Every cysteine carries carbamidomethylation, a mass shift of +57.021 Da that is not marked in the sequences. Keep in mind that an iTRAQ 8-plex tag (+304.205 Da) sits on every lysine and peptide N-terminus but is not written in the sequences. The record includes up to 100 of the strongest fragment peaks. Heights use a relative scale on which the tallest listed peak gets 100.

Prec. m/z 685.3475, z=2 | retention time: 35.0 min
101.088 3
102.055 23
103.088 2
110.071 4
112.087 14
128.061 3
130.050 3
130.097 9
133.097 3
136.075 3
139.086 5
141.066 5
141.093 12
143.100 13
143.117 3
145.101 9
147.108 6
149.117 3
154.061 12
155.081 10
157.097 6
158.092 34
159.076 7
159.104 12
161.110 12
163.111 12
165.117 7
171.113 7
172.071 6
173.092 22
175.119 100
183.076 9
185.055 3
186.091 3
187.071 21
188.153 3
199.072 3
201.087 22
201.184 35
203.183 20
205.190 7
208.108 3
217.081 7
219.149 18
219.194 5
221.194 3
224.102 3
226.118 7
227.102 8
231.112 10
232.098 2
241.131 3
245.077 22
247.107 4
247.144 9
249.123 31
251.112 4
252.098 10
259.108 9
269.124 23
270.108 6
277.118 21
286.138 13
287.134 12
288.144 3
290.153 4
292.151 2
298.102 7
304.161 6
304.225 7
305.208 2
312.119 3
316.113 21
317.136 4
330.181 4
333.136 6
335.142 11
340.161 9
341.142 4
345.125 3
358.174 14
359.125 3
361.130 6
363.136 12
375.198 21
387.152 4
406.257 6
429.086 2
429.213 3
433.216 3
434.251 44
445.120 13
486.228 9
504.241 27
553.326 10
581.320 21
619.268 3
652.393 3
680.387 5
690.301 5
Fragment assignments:
175.119 → y1 +R
304.161 → y2 +E
375.198 → y3 +A
504.241 → y4 +E
619.268 → y5 +D
690.301 → y6 +A
434.251 → b1 +E
581.320 → b2 +F
680.387 → b3 +V
158.092 → y1-NH3
287.134 → y2-NH3
358.174 → y3-NH3
486.228 → y4-H2O
406.257 → a1
553.326 → a2
652.393 → a3
286.138 → int VAD
298.102 → int ADE-H2O
316.113 → int ADE
387.152 → int ADEA
102.055 → E immonium
112.087 → R-NH3 immonium
305.208 → whole tag
First choice: EFVADEAER 99%
Modified residues: only the fixed ones
Monoisotopic mass: 1368.6828 Da
Mass error: -1.7 ppm
Cleavages seen: 8 of 8
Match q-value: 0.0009
Observed mass: 1368.680 Da
Residues the ladder does not order: none

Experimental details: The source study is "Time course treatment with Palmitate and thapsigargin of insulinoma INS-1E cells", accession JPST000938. The sample derives from Rattus rattus. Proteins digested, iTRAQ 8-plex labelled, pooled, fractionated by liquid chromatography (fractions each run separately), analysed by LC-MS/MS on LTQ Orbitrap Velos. Recorded for this sample: material: INS-1E insulinoma cells; strain: INS-1E. The protein sample was treated with trypsin for digestion. Instrument and fragmentation method: LTQ Orbitrap Velos, HCD.